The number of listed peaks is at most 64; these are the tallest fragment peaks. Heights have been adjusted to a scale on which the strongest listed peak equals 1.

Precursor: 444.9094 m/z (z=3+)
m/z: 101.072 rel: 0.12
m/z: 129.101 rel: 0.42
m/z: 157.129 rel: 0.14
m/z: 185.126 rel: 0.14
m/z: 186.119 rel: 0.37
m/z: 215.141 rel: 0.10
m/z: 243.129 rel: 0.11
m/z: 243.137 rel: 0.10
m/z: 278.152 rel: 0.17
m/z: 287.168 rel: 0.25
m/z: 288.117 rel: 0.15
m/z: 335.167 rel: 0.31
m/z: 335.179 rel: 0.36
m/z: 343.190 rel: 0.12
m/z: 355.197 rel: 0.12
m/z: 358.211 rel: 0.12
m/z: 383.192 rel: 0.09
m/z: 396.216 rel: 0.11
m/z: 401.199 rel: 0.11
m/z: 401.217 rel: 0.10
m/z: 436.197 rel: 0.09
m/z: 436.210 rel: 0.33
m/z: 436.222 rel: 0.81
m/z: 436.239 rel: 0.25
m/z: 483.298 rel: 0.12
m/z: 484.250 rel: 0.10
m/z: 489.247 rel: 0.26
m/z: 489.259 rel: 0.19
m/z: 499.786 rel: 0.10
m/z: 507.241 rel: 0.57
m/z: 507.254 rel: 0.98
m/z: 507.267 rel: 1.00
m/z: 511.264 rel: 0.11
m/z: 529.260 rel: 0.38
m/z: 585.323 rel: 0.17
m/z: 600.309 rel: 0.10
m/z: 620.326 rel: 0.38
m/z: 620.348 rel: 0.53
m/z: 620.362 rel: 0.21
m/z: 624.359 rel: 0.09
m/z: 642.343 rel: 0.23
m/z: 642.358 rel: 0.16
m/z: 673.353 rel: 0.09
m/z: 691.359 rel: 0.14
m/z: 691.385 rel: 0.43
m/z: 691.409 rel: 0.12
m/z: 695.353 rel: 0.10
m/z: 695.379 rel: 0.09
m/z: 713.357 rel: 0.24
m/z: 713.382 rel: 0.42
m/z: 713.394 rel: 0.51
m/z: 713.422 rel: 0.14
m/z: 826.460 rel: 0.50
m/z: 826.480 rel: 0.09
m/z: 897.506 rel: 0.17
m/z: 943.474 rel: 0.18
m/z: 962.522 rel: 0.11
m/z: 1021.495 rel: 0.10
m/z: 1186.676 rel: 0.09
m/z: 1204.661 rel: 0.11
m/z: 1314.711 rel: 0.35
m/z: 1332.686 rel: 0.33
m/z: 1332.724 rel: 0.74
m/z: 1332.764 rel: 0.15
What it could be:
1) GALESAIAIATGKM: 99%
Modifications: none
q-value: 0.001
Measured neutral mass: 1331.706 Da
Order not shown by the fragments: G1-A2, L3-E4, S5-A6, K13-M14
Assigned peaks:
m/z 101.072: a2
m/z 278.152: y2
m/z 287.168: internal-TGK
m/z 288.117: internal-ESA
m/z 335.179: y3
m/z 358.211: internal-ATGK
m/z 401.199: internal-ALES
m/z 436.222: y4
m/z 489.247: y5-H2O
m/z 507.254: y5
m/z 529.260: b6
m/z 620.348: y6
m/z 642.343: b7
m/z 691.385: y7
m/z 695.379: b8-H2O
m/z 713.382: b8
m/z 826.460: b9
m/z 897.506: b10
m/z 962.522: y10
m/z 1204.661: y12
m/z 1332.724: p

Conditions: Organism: Homo sapiens. Recorded for this sample: run type: fraction series; strain: IHW09013; material: HLA-homozygous B lymphoblastoid cells; medium: RPMI with 15% fetal bovine serum and sodium pyruvate; extract: HLA-DQ-bound peptides (SPVL3 antibody affinity eluate); fraction: RP-HPLC fraction 26. Enzyme: none (no digestion step). Acquisition was done on TripleTOF 5600.